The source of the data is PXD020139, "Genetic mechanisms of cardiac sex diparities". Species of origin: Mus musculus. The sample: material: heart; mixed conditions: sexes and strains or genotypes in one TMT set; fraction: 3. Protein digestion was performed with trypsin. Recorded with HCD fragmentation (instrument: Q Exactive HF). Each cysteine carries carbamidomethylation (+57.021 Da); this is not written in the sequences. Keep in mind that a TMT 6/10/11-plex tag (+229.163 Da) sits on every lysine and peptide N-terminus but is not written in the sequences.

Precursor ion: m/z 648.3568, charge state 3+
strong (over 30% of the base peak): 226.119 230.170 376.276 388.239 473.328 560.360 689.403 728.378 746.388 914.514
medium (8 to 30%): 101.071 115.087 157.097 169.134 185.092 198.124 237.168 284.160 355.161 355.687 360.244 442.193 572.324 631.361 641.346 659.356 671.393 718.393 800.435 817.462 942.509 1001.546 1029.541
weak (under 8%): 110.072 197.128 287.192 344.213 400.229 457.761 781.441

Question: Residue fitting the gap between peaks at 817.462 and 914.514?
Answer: Subtraction gives 97.052, which matches the residue mass of proline (P) (97.053).

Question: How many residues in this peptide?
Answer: 15 amino acid residues.

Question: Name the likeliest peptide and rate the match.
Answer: {"GTPSSSPVSPQESPK": "high"}

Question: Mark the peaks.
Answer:
* 101.071 = Q immonium
* 157.097 = internal-PS-CO
* 169.134 = internal-PV-CO
* 185.092 = internal-PS
* 197.128 = internal-PV
* 198.124 = internal-PQ-CO
* 226.119 = internal-PQ
* 230.170 = tag ion
* 237.168 = y2 2+
* 284.160 = internal-SPV
* 287.192 = b1
* 355.161 = internal-PQE
* 360.244 = a2
* 376.276 = y1
* 388.239 = b2
* 400.229 = y5-H2O 2+
* 442.193 = internal-SPQE
* 457.761 = y6 2+
* 473.328 = y2
* 560.360 = y3
* 572.324 = b4
* 631.361 = a5
* 641.346 = b5-H2O
* 659.356 = b5
* 671.393 = y4-H2O
* 689.403 = y4
* 718.393 = a6
* 728.378 = b6-H2O
* 746.388 = b6
* 800.435 = y5-NH3
* 817.462 = y5
* 914.514 = y6
* 942.509 = b8
* 1001.546 = y7
* 1029.541 = b9

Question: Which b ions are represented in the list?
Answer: b1, b2, b4, b5, b6, b8 and b9.